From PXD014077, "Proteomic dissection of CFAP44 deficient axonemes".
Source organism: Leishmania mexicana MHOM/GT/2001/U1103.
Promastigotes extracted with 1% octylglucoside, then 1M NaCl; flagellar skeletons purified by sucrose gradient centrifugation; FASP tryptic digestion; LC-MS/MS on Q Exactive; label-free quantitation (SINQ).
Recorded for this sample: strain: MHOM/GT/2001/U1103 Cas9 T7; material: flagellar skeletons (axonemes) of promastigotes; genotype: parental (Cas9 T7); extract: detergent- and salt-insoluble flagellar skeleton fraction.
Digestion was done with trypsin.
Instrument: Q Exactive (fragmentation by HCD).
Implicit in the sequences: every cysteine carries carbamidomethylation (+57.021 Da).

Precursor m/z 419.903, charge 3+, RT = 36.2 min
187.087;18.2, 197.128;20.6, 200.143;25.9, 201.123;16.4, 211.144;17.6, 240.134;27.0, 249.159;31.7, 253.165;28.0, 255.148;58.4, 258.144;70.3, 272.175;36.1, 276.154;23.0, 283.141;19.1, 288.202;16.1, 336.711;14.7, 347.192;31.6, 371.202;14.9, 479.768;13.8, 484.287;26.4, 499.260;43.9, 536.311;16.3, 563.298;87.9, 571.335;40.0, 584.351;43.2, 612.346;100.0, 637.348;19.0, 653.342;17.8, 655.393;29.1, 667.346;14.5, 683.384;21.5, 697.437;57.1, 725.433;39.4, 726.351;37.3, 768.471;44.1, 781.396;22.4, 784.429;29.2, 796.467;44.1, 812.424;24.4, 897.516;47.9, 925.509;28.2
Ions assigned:
276.154,y(2) +EK
347.192,y(3) +A
479.768,y(8)++
536.311,y(9)++ +L
258.144,y(2)-H2O
653.342,b(5)-NH3
781.396,b(6)-NH3
272.175,a(2)
Suggested sequence: WLVRDQIAEK (prob. 0.90)
Mods: none | Elemental formula: C57H92N16O16 | Bonds covered: 4 of 9 | Order not shown by the fragments: V3-I7, E9-K10